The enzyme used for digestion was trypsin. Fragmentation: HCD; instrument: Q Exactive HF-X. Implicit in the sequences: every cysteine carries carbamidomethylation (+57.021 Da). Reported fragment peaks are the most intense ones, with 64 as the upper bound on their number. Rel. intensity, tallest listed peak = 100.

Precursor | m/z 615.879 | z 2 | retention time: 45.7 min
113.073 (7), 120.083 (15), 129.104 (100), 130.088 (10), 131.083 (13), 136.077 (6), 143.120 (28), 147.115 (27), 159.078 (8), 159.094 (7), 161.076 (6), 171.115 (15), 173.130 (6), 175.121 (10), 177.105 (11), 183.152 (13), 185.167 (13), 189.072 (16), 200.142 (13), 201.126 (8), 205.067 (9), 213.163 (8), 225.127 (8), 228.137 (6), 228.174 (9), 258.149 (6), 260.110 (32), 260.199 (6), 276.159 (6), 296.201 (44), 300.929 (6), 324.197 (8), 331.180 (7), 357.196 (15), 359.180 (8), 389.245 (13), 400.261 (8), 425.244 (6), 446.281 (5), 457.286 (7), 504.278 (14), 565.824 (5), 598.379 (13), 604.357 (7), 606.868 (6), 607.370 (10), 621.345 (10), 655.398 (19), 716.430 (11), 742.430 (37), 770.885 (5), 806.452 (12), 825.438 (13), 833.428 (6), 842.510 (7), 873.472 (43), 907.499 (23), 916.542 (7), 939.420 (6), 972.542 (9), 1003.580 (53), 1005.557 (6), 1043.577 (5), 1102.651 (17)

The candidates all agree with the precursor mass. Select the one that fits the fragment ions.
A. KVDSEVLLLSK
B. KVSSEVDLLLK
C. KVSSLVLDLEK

Option C. How many b and y ions does each candidate match? 4 for A, 6 for B and 9 for C.

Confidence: confident
What each peak is: y1-H2O+ at 129.104 | y1-NH3+ at 130.088 | y1+ at 147.115 | b2+ at 228.174 | y2-H2O+ at 258.149 | y2+ at 276.159 | y3+ at 389.245 | y4+ at 504.278 | prec-H2O++ at 606.868 | prec-NH3++ at 607.370 | y6+ at 716.430 | b8+ at 842.510 | y8+ at 916.542 | y9+ at 1003.580 | y10+ at 1102.651
Likely co-fragmented peptide: GMAVMSGPGLVGR, charge 2, m/z 616.33; its peaks: y1+ at 175.121 | b2+ at 189.072 | b3+ at 260.110 | b4+ at 359.180 | y6+ at 598.379 | y7+ at 655.398 | y8+ at 742.430 | y9+ at 873.472 | y10+ at 972.542 | y11+ at 1043.577